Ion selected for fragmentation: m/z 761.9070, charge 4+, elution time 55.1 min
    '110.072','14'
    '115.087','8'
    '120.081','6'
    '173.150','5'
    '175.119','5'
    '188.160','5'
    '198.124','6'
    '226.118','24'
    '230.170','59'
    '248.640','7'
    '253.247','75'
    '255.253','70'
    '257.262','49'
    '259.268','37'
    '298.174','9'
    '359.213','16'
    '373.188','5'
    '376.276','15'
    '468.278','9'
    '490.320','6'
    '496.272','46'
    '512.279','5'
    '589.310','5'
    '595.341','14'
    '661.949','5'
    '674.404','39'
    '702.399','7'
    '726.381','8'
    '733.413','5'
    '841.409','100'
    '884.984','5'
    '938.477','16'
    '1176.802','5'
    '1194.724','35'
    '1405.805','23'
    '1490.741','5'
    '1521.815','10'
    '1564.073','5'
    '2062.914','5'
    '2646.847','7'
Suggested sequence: (tmt)-EHVMDPLPQFTNPDYK(tmt)PSNK(tmt)
Probability: 0.99
Intensity explained: 55% | From protein: Glucose and ribitol dehydrogenase (KIW84_064039, A0A9D5A5M3) | Location: 124-143 | Organism: Pisum sativum | Neutral mass: 3043.599 Da
Peak identities: 110.072 immonium H | 120.081 immonium F | 198.124 PQ-CO internal | 226.118 PQ internal | 230.170 intact tag | 248.640 b2^2 | 298.174 b3^2 | 359.213 b1 | 373.188 PQF internal | 376.276 y1 | 468.278 a2 | 490.320 y2 | 496.272 b2 | 595.341 b3 | 674.404 y4 | 726.381 b4 | 733.413 PDYK(tmt) internal | 841.409 b5 | 884.984 y11^2 | 1194.724 y6

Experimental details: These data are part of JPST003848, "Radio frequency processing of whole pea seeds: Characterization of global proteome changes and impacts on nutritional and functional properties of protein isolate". The sample comes from Lathyrus oleraceus subsp. oleraceus. Recorded for this sample: material: seed protein isolate. For digestion, trypsin was used. Source instrument: Q Exactive.